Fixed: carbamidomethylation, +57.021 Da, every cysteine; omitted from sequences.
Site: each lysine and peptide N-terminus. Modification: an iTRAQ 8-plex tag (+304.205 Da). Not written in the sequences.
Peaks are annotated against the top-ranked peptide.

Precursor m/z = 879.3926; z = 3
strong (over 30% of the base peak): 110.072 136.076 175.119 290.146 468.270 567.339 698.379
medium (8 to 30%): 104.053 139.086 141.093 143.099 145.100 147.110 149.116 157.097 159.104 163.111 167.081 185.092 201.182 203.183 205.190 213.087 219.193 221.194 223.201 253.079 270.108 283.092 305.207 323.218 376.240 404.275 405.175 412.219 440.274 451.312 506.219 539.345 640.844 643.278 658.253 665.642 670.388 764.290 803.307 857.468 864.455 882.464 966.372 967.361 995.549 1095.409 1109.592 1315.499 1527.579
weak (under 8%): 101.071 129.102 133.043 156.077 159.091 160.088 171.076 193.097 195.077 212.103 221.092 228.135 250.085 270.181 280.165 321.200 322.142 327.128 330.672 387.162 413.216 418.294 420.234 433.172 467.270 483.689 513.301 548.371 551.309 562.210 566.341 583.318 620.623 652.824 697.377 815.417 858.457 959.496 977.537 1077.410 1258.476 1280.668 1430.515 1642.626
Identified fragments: y1 +R (175.119); y2 +D (290.146); y3 +D (405.175); y4 +T (506.219); y5 +H (643.278); y5^2 (322.142); y6 +C (803.307); y7 +Y (966.372); y7^2 (483.689); y8 +E (1095.409); y9 +Y (1258.476); y10 +G (1315.499); y10^2 (658.253); y11 +D (1430.515); y12 +P (1527.579); y12^2 (764.290); b1 +Y (468.270); b2 +V (567.339); b3 +M (698.379); b5 +PS (882.464); b6 +I (995.549); b7 +N (1109.592); y3-H2O (387.162); y8-H2O (1077.410); b5-H2O (864.455); b6-H2O (977.537); a1 (440.274); a2 (539.345); a3 (670.388); int PS-CO (157.097); int PS-H2O (167.081); int PS (185.092); int GY-CO (193.097); int NP (212.103); int PD (213.087); int GY (221.092); int IN (228.135); int PDG (270.108); int NPD (327.128); int PSIN (412.219); int PDGY (433.172); int PDGYE (562.210); Imm-M (104.053); Imm-H (110.072); Imm-C(cam) (133.043); Imm-Y (136.076)
Peptide call: YVMPSINPDGYEYCHTDDR (confident)
Mass error: -2.5 ppm
Bonds covered: 17 of 18
Protein: Carboxypeptidase B (C7M84_024973, A0A3R7SYN4)
Residues: 22-40
Species: Penaeus vannamei

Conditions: Sample: Penaeus vannamei. Sample details: material: hepatopancreas; treatment: white spot syndrome virus infection; time: 12 h post infection. Proteins were cut into peptides with trypsin. The instrument was Q Exactive HF.